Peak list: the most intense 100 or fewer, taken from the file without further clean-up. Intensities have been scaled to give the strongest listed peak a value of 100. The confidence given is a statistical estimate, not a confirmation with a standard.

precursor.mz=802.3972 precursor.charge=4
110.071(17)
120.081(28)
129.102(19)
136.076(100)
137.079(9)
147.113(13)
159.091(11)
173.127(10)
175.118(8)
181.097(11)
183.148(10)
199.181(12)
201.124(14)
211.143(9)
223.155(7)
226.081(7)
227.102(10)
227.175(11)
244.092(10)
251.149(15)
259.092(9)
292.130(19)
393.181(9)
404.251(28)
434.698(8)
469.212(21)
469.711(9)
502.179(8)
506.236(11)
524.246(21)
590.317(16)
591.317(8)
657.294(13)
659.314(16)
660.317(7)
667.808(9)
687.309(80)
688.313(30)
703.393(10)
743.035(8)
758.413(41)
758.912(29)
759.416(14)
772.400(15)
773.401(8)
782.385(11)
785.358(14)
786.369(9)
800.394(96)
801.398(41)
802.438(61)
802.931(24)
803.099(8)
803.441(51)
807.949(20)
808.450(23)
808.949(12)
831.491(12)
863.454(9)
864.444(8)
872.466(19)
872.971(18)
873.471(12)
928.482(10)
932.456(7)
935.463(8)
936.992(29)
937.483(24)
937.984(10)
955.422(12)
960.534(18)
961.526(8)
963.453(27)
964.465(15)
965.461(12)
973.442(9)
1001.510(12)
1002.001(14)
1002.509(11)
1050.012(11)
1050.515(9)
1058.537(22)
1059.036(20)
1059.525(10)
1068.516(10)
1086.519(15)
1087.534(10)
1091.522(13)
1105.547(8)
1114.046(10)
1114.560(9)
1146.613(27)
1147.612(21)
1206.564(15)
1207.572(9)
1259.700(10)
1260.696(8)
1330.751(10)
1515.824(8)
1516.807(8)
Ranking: {"HIDSAYLYQNEEEVGQAIWEKIADGTVK": "confident"}
Modified residues: none
Monoisotopic mass: 3205.5568 Da
Precursor error: +0.9 ppm
Intensity explained: 68%
Bonds covered: 20 of 27
Stretches of unproven order: H1-I2, D3-A5, G15-Q16, A23-D24, G25-V27
Labelled peaks: y1 = 147.11, y4 = 404.25, y6 = 590.32, y7 = 703.39, y8 = 831.49, y9 = 960.53, y10 = 1146.61, y11 = 1259.70, y12 = 1330.75, y14 = 1515.82, y14++ = 758.41, y15++ = 807.95, y16++ = 872.47, y17++ = 936.99, y18++ = 1001.51, y19++ = 1058.54, b2 = 251.15, b5 = 524.25, b6 = 687.31, b7 = 800.39, b8 = 963.45, b9 = 1091.52, b11++ = 667.81, y1-H2O = 129.10, y16-H2O++ = 863.45, y17-NH3++ = 928.48, y19-NH3++ = 1050.01, y20-NH3++ = 1114.05, b5-H2O = 506.24, b7-H2O = 782.39, a2 = 223.16, a6 = 659.31, a7 = 772.40, a8 = 935.46, int TV-CO = 173.13, int TV = 201.12, int NE-H2O = 226.08, int NE = 244.09, int EE = 259.09, int YQ = 292.13, int NEEE = 502.18, immonium H = 110.07, immonium Y = 136.08, immonium W = 159.09, immonium Y M+1 = 137.08, y6 M+1 = 591.32, a6 M+1 = 660.32, b6 M+1 = 688.31, y14++ M+1 = 758.91, y14++ M+2 = 759.42, a7 M+1 = 773.40, b7 M+1 = 801.40, y15++ M+1 = 808.45, y15++ M+2 = 808.95, y16++ M+1 = 872.97, y16++ M+2 = 873.47, y19-NH3++ M+1 = 1050.52, y19++ M+1 = 1059.04, y10 M+1 = 1147.61, y11 M+1 = 1260.70

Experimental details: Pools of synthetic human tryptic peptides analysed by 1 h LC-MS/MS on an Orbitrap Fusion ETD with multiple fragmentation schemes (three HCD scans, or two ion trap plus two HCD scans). Experimental condition: run type: standard. Ions fragmented via HCD. These are synthetic peptides, not a digest.